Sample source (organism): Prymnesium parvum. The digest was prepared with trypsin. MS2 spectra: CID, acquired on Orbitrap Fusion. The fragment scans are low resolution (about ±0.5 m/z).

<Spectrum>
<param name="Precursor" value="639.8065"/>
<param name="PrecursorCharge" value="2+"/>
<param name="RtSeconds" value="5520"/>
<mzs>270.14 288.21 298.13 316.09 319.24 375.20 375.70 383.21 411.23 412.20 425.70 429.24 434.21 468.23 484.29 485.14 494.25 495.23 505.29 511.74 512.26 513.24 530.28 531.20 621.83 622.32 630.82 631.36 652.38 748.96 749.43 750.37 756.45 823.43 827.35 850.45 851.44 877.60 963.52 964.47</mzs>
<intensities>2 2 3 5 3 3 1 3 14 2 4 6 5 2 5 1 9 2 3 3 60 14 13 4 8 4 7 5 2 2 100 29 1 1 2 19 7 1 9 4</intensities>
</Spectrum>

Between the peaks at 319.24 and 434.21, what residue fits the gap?
Subtraction gives 114.97, which matches the residue mass of aspartate (D) (115.03).

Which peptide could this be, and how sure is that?
EWLTPFADGSR
P(correct): 99%
Close rivals: -

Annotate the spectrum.
749.43: y(7); 512.26: b(4)-H2O; 750.37: y(7) 13C; 850.45: y(8); 411.23: b(3)-H2O; 513.24: b(4)-H2O 13C; 530.28: b(4); 963.52: y(9); 630.82: prec-H2O^2; 851.44: y(8) 13C; 429.24: b(3); 316.09: b(2); 434.21: y(4); 425.70: y(8)^2; 531.20: b(4) 13C; 964.47: y(9) 13C; 298.13: b(2)-H2O; 319.24: y(3); 505.29: y(5); 375.20: y(7)^2; 288.21: a(2); 756.45: b(6)-H2O

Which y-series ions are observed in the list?
y3, y4, y5, y7, y8 and y9.